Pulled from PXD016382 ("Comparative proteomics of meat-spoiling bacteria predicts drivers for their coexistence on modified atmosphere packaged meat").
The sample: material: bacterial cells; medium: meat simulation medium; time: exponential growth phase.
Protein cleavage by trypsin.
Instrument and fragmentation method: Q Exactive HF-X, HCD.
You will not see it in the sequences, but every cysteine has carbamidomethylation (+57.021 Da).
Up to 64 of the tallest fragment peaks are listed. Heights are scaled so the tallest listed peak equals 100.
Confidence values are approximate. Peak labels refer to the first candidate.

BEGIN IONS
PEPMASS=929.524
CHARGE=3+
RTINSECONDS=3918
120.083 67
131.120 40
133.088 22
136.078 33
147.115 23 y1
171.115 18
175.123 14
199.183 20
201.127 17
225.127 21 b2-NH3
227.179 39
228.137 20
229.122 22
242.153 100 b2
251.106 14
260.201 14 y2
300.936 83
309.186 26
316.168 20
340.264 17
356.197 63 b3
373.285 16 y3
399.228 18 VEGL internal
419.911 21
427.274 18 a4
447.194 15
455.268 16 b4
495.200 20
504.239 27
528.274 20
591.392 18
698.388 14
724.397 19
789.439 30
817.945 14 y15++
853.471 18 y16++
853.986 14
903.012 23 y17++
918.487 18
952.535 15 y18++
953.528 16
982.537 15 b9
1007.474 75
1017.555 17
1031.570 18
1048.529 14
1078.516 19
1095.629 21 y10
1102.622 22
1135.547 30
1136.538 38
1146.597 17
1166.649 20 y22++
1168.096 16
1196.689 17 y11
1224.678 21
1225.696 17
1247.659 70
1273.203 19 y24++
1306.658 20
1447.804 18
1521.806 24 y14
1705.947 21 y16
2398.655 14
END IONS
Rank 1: IQNVEGLEVVAIN[Ammonia-loss]DLTDASQLAHLLK
Probability: 35%
Other possibilities: none close